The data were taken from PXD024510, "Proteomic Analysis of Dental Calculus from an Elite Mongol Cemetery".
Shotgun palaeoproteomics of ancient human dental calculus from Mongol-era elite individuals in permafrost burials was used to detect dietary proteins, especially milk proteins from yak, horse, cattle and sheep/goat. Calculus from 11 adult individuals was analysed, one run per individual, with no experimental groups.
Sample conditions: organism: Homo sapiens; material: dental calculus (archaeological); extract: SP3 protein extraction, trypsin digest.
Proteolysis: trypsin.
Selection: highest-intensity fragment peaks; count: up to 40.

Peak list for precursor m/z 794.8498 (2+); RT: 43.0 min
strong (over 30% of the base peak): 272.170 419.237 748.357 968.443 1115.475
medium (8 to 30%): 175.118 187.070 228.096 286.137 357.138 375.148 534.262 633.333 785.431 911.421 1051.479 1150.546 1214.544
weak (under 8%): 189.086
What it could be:
* STGEVM[Oxidation]GYDVDFPR (prob. 0.99)
Mods: oxidation on M6 | Theoretical neutral mass: 1587.6875 Da | Error: -1.6 ppm | Bond coverage: 11 of 13 | Precursor neutral mass: 1587.685 Da | Order not fixed by the main ion series: S1-T2, G3-E4
Explained peaks: [(175.118, "y1"), (187.070, "internal-GE"), (189.086, "b2"), (228.096, "b3-H2O"), (272.170, "y2"), (286.137, "internal-GEV"), (357.138, "b4-H2O"), (375.148, "b4"), (419.237, "y3"), (534.262, "y4"), (633.333, "y5"), (748.357, "y6"), (911.421, "y7"), (968.443, "y8"), (1051.479, "y9-CH4SO"), (1115.475, "y9"), (1150.546, "y10-CH4SO"), (1214.544, "y10")]